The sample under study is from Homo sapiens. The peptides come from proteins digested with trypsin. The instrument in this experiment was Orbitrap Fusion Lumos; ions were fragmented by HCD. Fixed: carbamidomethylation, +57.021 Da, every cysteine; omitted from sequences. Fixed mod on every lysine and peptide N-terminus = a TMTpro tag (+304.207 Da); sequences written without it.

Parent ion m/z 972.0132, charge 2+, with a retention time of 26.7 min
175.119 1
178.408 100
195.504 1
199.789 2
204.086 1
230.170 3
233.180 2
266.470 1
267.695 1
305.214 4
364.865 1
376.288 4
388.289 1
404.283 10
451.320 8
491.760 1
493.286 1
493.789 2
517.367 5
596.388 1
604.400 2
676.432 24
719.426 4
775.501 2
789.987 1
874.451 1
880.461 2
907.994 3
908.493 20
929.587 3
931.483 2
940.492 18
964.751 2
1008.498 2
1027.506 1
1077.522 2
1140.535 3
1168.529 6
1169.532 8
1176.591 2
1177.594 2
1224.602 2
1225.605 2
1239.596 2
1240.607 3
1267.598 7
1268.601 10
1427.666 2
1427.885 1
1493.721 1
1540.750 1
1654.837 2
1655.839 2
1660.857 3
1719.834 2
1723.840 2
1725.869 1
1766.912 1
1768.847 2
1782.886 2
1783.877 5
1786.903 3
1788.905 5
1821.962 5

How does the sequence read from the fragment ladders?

The precursor is at m/z 972.0132, its charge is 2+, and its neutral mass is 1942.012 Da.

y series, C-terminal residue first, counted from water plus a proton (19.018):
y1 451.320: +432.302 = K(+304.21)
y3 676.432: +225.112 = possibly P + Q (order not shown)
y4 775.501: +99.069 = V
y? 1224.602: +449.101 = a gap that this step does not resolve
Last y ion to MH+: 718.42 = a gap that this step does not resolve

The b ions, taken from the N-terminus, build up from a proton (1.007):
b1 404.283: +403.276 = V with the terminal +304.21
b2 517.367: +113.084 = L/I
b3 604.400: +87.033 = S
b4 719.426: +115.026 = D
b6 1008.498: +289.072 = possibly C(+57.02) + E (order not shown)
b7 1168.529: +160.031 = C(+57.02)
b8 1267.598: +99.069 = V
Step from the final b ion to the whole peptide (MH+ - H2O): 657.41 = a gap that this step does not resolve

Putting the steps together: VLSD(289.072 Da)CV(225.112 Da)K. This is not a full sequence. Any L could be I.

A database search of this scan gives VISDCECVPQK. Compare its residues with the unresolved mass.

289.072 Da is C[Carbamidomethyl]E, whose residues add up to 289.073.
225.112 Da is PQ, whose residues add up to 225.111.
Calculated mass 1942.015 Da; observed 1942.012 Da.

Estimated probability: 99%
Peak labels: 451.320 is y1; 676.432 is y3; 775.501 is y4; 1224.602 is y7; 404.283 is b1; 517.367 is b2; 604.400 is b3; 719.426 is b4; 1008.498 is b6; 1168.529 is b7; 1267.598 is b8; 376.288 is a1; 1140.535 is a7; 1239.596 is a8; 305.214 is whole tag; 1169.532 is b7+i; 1225.605 is y7+i; 1240.607 is a8+i; 1268.601 is b8+i